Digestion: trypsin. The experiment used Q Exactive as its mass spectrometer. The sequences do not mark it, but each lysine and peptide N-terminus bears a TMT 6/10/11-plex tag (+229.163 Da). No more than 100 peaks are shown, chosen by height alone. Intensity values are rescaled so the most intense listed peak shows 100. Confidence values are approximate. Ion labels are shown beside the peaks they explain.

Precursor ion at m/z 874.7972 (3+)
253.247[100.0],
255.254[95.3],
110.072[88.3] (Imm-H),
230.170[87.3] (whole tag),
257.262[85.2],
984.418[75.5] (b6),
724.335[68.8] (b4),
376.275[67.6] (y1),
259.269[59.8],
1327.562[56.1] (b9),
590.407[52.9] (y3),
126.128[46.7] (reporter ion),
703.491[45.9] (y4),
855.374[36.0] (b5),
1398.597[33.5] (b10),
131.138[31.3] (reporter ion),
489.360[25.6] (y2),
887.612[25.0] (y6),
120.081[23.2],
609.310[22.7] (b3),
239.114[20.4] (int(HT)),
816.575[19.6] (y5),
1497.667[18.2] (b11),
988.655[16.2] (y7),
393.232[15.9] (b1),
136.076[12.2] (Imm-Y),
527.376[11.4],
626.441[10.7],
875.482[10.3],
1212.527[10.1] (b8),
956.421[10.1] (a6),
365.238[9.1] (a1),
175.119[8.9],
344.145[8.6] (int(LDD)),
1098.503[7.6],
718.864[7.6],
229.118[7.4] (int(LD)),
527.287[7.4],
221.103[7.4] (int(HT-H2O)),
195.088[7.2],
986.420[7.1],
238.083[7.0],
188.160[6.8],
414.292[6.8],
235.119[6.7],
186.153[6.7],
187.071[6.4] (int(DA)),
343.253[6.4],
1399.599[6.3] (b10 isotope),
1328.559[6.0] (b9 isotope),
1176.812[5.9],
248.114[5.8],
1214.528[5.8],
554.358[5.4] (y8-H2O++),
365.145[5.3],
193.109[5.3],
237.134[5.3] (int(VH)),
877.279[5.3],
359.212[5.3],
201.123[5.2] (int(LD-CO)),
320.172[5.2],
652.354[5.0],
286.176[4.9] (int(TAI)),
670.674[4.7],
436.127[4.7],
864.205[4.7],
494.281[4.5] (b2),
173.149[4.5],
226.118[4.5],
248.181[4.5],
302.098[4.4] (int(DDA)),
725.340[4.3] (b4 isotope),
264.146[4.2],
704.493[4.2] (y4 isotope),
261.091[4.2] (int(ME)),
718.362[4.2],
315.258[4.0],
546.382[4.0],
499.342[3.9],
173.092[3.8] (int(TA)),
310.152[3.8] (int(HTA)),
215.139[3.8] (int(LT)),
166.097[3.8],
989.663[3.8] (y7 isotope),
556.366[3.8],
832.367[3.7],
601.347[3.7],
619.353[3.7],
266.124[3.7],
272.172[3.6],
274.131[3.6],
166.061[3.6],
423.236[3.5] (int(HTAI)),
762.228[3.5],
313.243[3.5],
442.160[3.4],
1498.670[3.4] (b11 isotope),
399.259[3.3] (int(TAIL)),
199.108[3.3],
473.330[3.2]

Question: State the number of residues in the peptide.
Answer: 19 residues in total.

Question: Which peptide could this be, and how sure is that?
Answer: YTDDMELDDAVHTAILTLK - 99%

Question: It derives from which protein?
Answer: Proteasome subunit alpha type (KIW84_010262, A0A9D4YJD4, Pisum sativum), residues 178 to 196.

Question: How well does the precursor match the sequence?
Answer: Theory gives m/z 874.7961; the error is then +1.3 ppm.

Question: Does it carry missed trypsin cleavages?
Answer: None were missed.